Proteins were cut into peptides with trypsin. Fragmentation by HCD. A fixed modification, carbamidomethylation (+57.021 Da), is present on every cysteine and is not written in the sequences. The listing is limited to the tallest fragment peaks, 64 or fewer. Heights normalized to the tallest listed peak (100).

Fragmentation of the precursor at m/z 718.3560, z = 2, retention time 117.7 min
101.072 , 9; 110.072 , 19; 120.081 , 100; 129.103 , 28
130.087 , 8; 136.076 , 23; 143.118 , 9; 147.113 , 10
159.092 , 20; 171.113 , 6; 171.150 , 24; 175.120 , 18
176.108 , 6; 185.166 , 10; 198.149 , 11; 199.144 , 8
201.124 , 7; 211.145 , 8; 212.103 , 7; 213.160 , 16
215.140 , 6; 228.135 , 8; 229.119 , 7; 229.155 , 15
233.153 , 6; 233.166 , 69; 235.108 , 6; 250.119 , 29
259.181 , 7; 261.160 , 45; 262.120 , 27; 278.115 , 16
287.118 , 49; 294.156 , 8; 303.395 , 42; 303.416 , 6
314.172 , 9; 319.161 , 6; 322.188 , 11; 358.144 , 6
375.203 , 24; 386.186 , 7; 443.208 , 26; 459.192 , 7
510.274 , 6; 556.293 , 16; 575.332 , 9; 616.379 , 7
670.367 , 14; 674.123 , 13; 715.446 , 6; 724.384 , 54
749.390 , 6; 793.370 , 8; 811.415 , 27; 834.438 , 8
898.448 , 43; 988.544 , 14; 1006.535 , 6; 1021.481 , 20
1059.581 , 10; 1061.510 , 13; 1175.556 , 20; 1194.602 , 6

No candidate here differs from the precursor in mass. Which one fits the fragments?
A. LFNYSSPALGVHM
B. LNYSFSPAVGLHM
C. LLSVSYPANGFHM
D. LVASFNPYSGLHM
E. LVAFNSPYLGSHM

Answer: A, LFNYSSPALGVHM.

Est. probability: 99%
Ions assigned:
287.118: y2
386.186: y3
443.208: y4
556.293: y5
314.172: y6++
724.384: y7
811.415: y8
898.448: y9
1061.510: y10
1175.556: y11
261.160: b2
375.203: b3
233.166: a2
143.118: internal LG-CO
171.113: internal LG
250.119: internal NY-CO
262.120: internal FN
278.115: internal NY
294.156: internal GVH
575.332: internal PALGVH
110.072: imm. H
120.081: imm. F
136.076: imm. Y